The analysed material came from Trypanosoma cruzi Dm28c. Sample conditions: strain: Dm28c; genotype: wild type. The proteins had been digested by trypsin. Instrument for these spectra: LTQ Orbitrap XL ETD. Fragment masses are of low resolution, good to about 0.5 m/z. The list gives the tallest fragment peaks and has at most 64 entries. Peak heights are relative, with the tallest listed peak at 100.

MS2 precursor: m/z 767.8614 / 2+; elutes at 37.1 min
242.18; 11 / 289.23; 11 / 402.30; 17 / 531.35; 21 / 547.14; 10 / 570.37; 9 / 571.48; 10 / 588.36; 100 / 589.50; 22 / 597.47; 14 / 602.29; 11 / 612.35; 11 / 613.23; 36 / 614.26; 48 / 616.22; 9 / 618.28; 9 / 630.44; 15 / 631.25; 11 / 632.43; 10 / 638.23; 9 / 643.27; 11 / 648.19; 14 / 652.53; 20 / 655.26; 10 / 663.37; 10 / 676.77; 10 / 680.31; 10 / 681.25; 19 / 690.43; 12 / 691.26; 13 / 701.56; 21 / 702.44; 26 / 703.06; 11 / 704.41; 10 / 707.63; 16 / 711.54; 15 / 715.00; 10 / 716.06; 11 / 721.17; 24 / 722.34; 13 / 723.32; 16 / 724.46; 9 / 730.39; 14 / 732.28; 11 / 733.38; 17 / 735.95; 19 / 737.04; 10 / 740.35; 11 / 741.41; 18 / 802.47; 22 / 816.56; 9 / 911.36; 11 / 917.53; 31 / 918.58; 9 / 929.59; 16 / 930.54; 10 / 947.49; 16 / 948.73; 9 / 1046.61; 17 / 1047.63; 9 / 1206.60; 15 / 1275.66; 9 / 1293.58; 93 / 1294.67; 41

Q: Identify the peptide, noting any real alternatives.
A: IQSC[Carbamidomethyl]EDTIGELNR (high)

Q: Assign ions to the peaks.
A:
mz,ion
289.23,y2
402.30,y3
531.35,y4
588.36,y5
701.56,y6
802.47,y7
917.53,y8
1046.61,y9
1206.60,y10
1293.58,y11
711.54,y12²⁺
242.18,b2
618.28,b5
733.38,b6
947.49,b8
570.37,y5-H2O
1275.66,y11-H2O
589.50,y5 isotope
918.58,y8 isotope
1047.63,y9 isotope
1294.67,y11 isotope

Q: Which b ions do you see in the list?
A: b2, b5, b6 and b8.

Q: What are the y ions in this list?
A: y2, y3, y4, y5, y6, y7, y8, y9, y10, y11 and y12.

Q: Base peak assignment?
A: The peak at m/z 588.36 is the ion y5, which here means the last 5 residues (GELNR), charge 1+.